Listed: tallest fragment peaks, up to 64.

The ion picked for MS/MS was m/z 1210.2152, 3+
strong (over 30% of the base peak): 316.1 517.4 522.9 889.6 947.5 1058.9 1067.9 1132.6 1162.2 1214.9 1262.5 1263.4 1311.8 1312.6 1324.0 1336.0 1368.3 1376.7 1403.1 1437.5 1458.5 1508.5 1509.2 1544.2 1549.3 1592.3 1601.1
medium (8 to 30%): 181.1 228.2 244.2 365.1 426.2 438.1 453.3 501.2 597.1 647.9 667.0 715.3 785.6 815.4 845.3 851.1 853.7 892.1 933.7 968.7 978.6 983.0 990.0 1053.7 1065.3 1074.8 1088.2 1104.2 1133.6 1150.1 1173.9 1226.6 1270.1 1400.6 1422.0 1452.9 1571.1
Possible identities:
  SDIINATYEPTEEECEWKVEEEDISGDLKEK [0.90]
Modified residues: none | Elemental formula: C155H238N36O62S | Calculated monoisotopic mass: 3627.6298 Da | Mass error: -1.7 ppm | Matched intensity: 26% | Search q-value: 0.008 | Measured neutral mass: 3627.624 Da | Residues the ladder does not order: S1-I3, Y8-E9, T11-E20, E21-D23, I24-D27, L28-K31
Annotated peaks:
316.1 b3
517.4 y4
715.3 b7
889.6 y8
1104.2 b10
1262.5 y11
1263.4 y21^2
1311.8 y22^2
1508.5 y25^2
1544.2 y26^2
1601.1 y27^2

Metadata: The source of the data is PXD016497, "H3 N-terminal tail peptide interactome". Species of origin: Xenopus laevis. Sample details: material: egg extract; extract: biotinylated H3.3 N-terminal tail peptide pull-down, streptavidin beads. Protease used: trypsin. Instrument = Orbitrap Fusion; fragmentation = HCD. Fragment m/z values are accurate only to about 0.5.